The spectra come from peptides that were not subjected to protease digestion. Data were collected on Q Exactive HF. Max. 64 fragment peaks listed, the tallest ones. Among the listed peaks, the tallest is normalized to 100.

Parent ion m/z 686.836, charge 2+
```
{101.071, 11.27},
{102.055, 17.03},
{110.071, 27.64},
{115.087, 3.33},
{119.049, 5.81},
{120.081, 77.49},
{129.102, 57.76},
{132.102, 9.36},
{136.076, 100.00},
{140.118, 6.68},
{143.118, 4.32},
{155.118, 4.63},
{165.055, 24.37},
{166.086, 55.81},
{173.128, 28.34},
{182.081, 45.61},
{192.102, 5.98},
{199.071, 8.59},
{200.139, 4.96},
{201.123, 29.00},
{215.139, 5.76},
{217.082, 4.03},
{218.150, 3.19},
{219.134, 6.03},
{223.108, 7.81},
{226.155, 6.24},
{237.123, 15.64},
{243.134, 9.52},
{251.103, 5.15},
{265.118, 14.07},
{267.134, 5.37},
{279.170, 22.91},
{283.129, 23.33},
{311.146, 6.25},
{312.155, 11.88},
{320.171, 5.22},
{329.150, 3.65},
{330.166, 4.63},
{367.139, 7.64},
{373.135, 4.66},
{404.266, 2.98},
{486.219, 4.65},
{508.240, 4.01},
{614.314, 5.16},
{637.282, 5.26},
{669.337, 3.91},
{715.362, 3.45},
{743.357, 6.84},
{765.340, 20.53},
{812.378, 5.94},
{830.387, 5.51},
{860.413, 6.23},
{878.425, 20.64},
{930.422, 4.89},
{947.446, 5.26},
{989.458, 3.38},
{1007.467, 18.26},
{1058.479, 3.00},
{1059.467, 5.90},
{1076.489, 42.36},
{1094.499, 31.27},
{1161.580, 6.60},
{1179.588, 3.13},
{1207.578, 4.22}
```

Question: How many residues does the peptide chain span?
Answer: Length: 11 residues.

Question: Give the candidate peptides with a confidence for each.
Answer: YTKDEQLESLF, 99%

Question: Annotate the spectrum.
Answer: 101.071 imm(Q), 102.055 imm(E), 120.081 imm(F), 136.076 imm(Y), 166.086 y1, 173.128 internal-SL-CO, 199.071 internal-ES-H2O, 201.123 internal-SL, 215.139 internal-LE-CO, 217.082 internal-ES, 237.123 a2, 243.134 internal-LE, 265.118 b2, 279.170 y2, 312.155 internal-LES-H2O, 330.166 internal-LES, 373.135 internal-DEQ, 486.219 internal-DEQL, 508.240 b4, 637.282 b5, 765.340 b6, 860.413 b7-H2O, 878.425 b7, 989.458 b8-H2O, 1007.467 b8, 1076.489 b9-H2O, 1094.499 b9, 1179.588 a10, 1207.578 b10

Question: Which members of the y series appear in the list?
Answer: y1 and y2.

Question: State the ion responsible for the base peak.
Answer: The ion imm(Y) gives the peak at m/z 136.076; it corresponds to the immonium ion of tyrosine.